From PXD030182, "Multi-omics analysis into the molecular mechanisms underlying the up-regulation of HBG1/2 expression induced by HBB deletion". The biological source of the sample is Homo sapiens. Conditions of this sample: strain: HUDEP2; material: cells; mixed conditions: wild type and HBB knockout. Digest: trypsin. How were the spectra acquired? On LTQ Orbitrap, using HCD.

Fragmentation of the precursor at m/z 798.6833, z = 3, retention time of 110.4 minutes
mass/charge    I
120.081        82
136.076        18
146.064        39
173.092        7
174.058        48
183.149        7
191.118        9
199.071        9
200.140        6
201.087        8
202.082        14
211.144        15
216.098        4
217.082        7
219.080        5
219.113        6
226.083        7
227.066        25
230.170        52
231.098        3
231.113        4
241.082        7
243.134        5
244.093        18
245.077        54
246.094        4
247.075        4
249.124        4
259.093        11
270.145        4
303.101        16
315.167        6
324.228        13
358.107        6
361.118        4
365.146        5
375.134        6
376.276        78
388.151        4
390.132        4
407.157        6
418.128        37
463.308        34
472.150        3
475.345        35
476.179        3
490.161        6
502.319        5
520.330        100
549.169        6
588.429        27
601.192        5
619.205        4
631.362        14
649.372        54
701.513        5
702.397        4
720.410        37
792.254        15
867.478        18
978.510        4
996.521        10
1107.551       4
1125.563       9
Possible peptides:
#1 (+42.01)-MEDMNEYSNIEEFAEGSK(+229.16) (0.99)
Modifications: acetylation on the N-terminus and a TMT 6/10/11-plex tag on K18 | Chemical formula: C98[13C]4H153N22[15N]O39S2 | Calculated mass: 2393.0242 Da | Precursor mass error: +1.6 ppm | Cleavages seen: 13 of 17 | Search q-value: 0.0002 | From protein: Heterogeneous nuclear ribonucleoprotein D-like (HNRNPDL, O14979) | Order taken from the database: N5-E6, Y7-I10
Ion assignments: 376.28: y1; 463.31: y2; 520.33: y3; 649.37: y4; 720.41: y5; 867.48: y6; 996.52: y7; 1125.56: y8; 174.06: b1; 303.10: b2; 418.13: b3; 549.17: b4; 792.25: b6; 502.32: y3-H2O; 631.36: y4-H2O; 702.40: y5-H2O; 978.51: y7-H2O; 1107.55: y8-H2O; 146.06: a1; 390.13: a3; 173.09: internal AE-CO; 191.12: internal FA-CO; 201.09: internal AE; 202.08: internal SN; 216.10: internal NE-CO; 217.08: internal ED-CO; 219.08: internal DM-CO; 219.11: internal FA; 226.08: internal NE-H2O; 227.07: internal ED-H2O; 231.10: internal EE-CO; 241.08: internal EE-H2O; 243.13: internal IE; 244.09: internal NE; 245.08: internal ED; 247.08: internal DM; 259.09: internal EE; 315.17: internal SNI; 361.12: internal DMN; 365.15: internal YSN; 375.13: internal MNE; 407.16: internal NEY; 490.16: internal EDMN; 120.08: immonium F; 136.08: immonium Y; 230.17: whole tag